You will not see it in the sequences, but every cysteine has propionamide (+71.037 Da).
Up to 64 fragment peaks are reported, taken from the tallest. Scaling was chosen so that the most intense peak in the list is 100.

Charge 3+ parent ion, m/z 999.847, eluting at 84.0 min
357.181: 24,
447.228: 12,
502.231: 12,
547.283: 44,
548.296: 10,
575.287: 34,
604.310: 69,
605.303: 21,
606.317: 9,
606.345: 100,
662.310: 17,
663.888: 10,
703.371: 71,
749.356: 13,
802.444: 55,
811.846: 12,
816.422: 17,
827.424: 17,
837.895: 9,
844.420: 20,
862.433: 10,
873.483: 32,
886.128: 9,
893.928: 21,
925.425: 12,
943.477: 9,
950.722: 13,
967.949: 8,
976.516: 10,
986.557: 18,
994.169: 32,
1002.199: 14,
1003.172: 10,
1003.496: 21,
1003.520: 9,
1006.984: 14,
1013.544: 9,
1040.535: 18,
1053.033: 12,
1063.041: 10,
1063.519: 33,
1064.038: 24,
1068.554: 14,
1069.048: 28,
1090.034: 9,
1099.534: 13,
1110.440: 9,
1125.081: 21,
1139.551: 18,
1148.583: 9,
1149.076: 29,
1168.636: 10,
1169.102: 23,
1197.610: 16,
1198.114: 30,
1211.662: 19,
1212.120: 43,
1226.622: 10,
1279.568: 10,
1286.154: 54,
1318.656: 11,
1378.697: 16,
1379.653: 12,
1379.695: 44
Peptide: LQDAFSSIGQSCHLDLPQIAVVGGQSAGK (99%)
Matched intensity: 58%; Protein: Dynamin-2 (DNM2, P50570); Protein's organism: Homo sapiens; Precursor neutral mass: 2996.519 Da; Order not fixed by the main ion series: L1-Q2, A4-F5, G9-L16, P17-Q18, G24-Q25, S26-K29
Labelled peaks: b3 = 357.181 | y6 = 547.283 | b5 = 575.287 | y7 = 604.310 | y13++ = 606.345 | b6 = 662.310 | y8 = 703.371 | b7 = 749.356 | y9 = 802.444 | b8-H2O = 844.420 | b8 = 862.433 | y10 = 873.483 | b16++ = 893.928 | y11 = 986.557 | parent-NH3+++ = 994.169 | b19++ = 1063.041 | y21++ = 1068.554 | y21++ isotope = 1069.048 | b20-NH3++ = 1090.034 | y22++ = 1125.081 | b21-NH3++ = 1139.551 | b22++ = 1197.610 | b22++ isotope = 1198.114 | y13 = 1211.662 | y24++ = 1212.120 | b25++ = 1318.656 | y27++ = 1378.697

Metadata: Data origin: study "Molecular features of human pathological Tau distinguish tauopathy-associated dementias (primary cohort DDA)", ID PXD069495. Species: Homo sapiens. The sample: material: cerebral cortex; clinical group: chronic traumatic encephalopathy; extract: sarkosyl-insoluble fraction. enzyme=trypsin. Mass spectrometer used: timsTOF Pro.